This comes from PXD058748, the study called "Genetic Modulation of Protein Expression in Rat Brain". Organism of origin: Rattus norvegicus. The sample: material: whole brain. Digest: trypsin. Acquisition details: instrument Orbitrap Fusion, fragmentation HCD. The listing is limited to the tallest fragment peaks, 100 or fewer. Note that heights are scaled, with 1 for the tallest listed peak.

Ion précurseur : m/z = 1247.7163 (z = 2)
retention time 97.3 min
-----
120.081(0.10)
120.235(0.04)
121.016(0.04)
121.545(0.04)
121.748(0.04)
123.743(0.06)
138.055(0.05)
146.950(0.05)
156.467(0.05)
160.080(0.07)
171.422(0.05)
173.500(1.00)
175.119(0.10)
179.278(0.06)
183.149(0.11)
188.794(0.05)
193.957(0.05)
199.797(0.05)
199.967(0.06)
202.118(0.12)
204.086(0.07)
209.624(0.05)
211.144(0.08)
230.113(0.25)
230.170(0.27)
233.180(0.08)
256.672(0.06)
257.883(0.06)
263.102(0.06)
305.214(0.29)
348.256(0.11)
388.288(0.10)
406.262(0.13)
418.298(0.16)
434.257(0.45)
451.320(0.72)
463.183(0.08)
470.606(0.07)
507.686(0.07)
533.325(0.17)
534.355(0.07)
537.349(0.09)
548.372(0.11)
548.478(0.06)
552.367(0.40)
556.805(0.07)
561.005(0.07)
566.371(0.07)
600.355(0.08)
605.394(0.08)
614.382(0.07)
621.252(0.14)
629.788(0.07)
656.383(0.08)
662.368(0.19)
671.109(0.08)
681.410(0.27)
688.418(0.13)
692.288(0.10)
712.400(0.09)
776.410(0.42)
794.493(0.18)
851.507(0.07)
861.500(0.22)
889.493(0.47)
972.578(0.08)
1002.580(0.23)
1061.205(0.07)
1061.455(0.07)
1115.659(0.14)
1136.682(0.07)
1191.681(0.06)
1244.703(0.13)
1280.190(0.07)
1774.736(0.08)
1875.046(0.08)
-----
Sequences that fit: {"[TMTpro]-EVENLILENTQLLETK[TMTpro]": "99%"}
Modifications: a TMTpro tag on the N-terminus and a TMTpro tag on K16
Formula: C98[13C]14H190N22[15N]4O36
Error: -0.3 ppm
Matched intensity: 45%
Backbone bonds with an ion: 13 of 15
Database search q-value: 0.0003
Protein match: C-Jun-amino-terminal kinase-interacting protein 4 (Spag9, A0A0G2K6E8)
Position in protein: 413-428
Organism: Rattus norvegicus
Measured neutral mass: 2493.418 Da
Order not shown by the fragments: T10-L12
Annotation:
y1: 451.32
b5: 889.49
b1: 434.26
b4: 776.41
y2: 552.37
tag ion: 305.21
y3: 681.41
b6: 1002.58
a5: 861.50
b3: 662.37
y4: 794.49
b2: 533.33
b7: 1115.66
b8: 1244.70
a1: 406.26
y2-H2O: 534.36
y7: 1136.68
y12-NH3++: 851.51